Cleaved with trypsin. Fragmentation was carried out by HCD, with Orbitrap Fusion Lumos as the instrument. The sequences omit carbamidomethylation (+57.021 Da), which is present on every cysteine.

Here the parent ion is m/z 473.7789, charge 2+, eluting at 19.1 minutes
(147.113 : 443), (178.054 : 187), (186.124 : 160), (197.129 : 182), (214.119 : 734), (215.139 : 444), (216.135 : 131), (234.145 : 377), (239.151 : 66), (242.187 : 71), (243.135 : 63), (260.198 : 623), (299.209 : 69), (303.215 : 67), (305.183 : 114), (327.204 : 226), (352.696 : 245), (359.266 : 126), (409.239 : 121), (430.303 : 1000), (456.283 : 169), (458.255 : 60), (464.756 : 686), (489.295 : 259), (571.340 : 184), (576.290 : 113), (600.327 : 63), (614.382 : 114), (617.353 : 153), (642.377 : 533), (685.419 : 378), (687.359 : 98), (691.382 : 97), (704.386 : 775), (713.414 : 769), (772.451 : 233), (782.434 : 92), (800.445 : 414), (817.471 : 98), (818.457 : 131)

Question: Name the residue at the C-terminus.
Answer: Lysine [K].

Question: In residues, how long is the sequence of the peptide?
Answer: Number of residues: 9.

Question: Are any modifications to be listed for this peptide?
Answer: No.

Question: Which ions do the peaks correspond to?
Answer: 147.11 is y(1), 216.14 is y(2)-18, 234.15 is y(2), 239.15 is b(2)-17, 305.18 is y(3), 458.26 is b(4), 571.34 is b(5), 614.38 is a(6), 642.38 is b(6), 685.42 is a(7), 691.38 is y(7), 713.41 is b(7), 772.45 is a(8), 782.43 is b(8)-18, 800.45 is b(8)

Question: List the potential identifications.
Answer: VRAMLAASK
ID confidence: 99%
Alternative assignments: none close